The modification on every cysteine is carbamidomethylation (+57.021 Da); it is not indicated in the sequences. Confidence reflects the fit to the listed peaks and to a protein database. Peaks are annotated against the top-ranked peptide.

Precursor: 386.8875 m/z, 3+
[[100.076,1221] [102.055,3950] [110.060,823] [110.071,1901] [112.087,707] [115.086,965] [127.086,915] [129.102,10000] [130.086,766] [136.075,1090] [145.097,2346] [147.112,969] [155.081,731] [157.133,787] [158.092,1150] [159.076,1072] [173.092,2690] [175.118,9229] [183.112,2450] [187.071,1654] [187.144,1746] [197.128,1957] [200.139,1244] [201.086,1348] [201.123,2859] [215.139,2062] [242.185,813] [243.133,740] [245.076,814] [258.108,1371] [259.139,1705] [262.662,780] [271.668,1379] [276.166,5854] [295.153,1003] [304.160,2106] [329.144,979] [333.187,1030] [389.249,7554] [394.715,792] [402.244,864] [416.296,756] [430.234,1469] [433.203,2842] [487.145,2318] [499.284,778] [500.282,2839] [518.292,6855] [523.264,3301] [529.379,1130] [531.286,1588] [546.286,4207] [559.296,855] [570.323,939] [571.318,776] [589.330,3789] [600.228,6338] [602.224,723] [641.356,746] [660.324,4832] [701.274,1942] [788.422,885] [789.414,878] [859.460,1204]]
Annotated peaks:
m/z 175.118: y1 +R
m/z 276.166: y2 +T
m/z 389.249: y3 +I
m/z 518.292: y4 +E
m/z 589.330: y5 +A
m/z 789.414: y7 +EA
m/z 242.185: b2 +LK
m/z 499.284: b4 +QE
m/z 570.323: b5 +A
m/z 641.356: b6 +A
m/z 158.092: y1-NH3
m/z 259.139: y2-NH3
m/z 500.282: y4-H2O
m/z 571.318: y5-H2O
m/z 329.144: int(QEA)
m/z 102.055: imm(E)
m/z 112.087: imm(R-NH3)
Interpretation: LKQEAAEITR (0.98)
Mods: none | Calculated mass: 1157.6404 Da | Mass error: +0.2 ppm | Explained intensity: 36% | Cleavages seen: 8 of 9 | Protein match: Dynein heavy chain, cytoplasmic (LOC116299720, A0A6P8I8B9) | Position in protein: 3767-3776 | Observed mass: 1157.641 Da | Order not fixed by the main ion series: L1-K2
Likely also present: IGEAKEELNR (3+, m/z 386.88): y3 402.244, y4 531.286, y6 788.422, y7 859.460

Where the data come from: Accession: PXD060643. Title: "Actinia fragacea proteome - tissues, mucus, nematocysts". Sample from Actinia fragacea. The digesting enzyme was trypsin. Tandem mass spectra were obtained on Q Exactive HF.